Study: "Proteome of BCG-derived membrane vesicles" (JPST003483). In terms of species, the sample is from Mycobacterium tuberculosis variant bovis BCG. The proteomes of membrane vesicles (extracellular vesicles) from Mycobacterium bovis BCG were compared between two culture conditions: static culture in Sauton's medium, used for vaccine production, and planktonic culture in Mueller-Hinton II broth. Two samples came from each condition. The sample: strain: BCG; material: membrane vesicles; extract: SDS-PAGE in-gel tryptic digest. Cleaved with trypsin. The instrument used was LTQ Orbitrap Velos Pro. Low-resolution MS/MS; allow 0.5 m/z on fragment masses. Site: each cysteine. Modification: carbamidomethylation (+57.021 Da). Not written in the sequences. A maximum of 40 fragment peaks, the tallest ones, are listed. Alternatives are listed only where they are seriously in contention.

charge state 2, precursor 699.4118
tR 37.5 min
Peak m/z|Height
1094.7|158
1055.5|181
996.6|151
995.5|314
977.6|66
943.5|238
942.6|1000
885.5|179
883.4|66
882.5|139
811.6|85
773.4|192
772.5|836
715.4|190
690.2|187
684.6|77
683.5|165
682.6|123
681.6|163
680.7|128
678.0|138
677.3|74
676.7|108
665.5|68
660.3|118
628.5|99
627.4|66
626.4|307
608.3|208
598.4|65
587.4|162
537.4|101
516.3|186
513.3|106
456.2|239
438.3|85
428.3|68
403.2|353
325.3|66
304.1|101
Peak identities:
y(2)+ 304.1
b(4)-H2O+ 325.3
y(3)+ 403.2
a(5)+ 428.3
b(5)-H2O+ 438.3
b(5)+ 456.2
b(6)+ 513.3
y(4)+ 516.3
y(5)+ 587.4
a(7)+ 598.4
b(7)-H2O+ 608.3
b(7)+ 626.4
b(7)+ isotope 627.4
y(12)++ 628.5
b(8)-H2O+ 665.5
b(8)+ 683.5
b(8)+ isotope 684.6
y(6)+ 715.4
y(7)+ 772.5
y(7)+ isotope 773.4
b(9)+ 811.6
b(10)+ 882.5
b(10)+ isotope 883.4
y(8)+ 885.5
y(9)+ 942.6
y(9)+ isotope 943.5
b(11)-H2O+ 977.6
b(11)+ 995.5
b(11)+ isotope 996.6
y(10)+ 1055.5
b(12)+ 1094.7
Sequence: AASLIGLGQALVER
Est. probability: 99%
Modifications: none | Precursor error: +3.7 ppm | Bond coverage: 10 of 13 | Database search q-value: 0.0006 | Protein match: Endonuclease III (nth, P9WQ11) | Position in protein: 97-110 | Precursor neutral mass: 1396.809 Da | Residues the ladder does not order: S3-L4, E13-R14